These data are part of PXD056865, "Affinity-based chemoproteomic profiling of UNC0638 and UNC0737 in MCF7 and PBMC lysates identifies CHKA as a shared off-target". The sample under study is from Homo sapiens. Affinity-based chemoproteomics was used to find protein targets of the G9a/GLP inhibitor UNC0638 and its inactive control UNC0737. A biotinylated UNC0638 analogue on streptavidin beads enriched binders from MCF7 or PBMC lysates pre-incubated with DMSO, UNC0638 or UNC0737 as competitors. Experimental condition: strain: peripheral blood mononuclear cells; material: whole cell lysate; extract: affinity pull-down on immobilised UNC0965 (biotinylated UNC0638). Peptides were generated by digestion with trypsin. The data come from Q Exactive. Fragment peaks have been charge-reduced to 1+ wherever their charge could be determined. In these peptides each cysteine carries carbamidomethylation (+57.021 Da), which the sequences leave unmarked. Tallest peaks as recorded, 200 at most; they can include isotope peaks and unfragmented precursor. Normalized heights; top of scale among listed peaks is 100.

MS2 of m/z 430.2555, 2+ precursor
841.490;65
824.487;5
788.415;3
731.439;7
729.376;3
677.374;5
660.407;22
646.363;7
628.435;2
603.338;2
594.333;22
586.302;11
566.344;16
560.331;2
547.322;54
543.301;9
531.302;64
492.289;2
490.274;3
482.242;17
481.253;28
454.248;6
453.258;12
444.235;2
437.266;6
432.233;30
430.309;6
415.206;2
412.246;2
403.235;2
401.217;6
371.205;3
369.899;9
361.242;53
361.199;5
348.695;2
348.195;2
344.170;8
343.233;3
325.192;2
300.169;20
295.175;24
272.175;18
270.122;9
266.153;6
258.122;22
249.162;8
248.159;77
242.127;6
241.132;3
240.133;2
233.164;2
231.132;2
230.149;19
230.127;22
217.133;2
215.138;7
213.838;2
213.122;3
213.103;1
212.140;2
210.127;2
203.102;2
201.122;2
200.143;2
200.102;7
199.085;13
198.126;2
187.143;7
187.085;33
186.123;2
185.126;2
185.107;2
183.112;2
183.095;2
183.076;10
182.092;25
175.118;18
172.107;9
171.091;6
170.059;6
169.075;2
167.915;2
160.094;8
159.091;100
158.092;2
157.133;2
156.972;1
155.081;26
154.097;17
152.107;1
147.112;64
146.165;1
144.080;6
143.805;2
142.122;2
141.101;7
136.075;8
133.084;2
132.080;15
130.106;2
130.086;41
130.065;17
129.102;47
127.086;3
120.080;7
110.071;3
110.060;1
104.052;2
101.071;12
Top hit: QALWLTK
Reliability: 99%
Runners-up: n/a
Mods: none
Precursor mass error: +0.1 ppm
Intensity explained: 55%
Backbone bonds with an ion: 6 of 6
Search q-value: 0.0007
Residues the ladder does not order: none
Annotated peaks: {"101.07": "a1", "129.10": "y1-18", "130.09": "y1-17", "130.11": "y1-18 M+1", "147.11": "y1", "157.13": "int(AL-28)", "159.09": "immonium W", "160.09": "immonium W M+1", "172.11": "a2", "182.09": "b2-18", "183.08": "b2-17", "183.10": "b2-18 M+1", "185.13": "int(AL)", "187.14": "int(LT-28)", "200.10": "b2", "215.14": "int(LT)", "230.15": "y2-18", "248.16": "y2", "249.16": "y2 M+1", "272.18": "int(LW-28)", "295.18": "b3-18", "300.17": "int(LW)", "343.23": "y3-18", "361.24": "y3", "371.21": "int(ALW)", "401.22": "int(WLT)", "481.25": "b4-18", "482.24": "b4-17", "547.32": "y4", "594.33": "b5-18", "660.41": "y5", "731.44": "y6"}